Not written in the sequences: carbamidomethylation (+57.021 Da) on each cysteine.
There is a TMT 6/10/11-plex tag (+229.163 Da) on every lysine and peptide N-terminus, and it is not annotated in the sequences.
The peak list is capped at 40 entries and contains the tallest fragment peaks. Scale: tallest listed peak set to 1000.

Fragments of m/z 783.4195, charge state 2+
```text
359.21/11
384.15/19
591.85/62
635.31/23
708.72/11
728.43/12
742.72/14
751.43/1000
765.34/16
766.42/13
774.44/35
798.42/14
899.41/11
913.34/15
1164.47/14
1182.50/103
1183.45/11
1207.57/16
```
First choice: EAGLQM[Oxidation]FGQLAR, highly likely, 90%
Backbone bonds with an ion: 1 of 11
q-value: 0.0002
Organism: Homo sapiens
Observed mass: 1564.824 Da
Order not shown by the fragments: E1-Q5, M6-R12
Annotation:
728.43 → b5
774.44 → precursor-H2O^2

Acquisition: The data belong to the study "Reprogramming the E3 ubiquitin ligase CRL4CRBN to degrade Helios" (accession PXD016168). Derived from Homo sapiens. The enzyme used for digestion was trypsin. Setup: Orbitrap Fusion Lumos, CID. Fragment masses are of low resolution, good to about 0.5 m/z.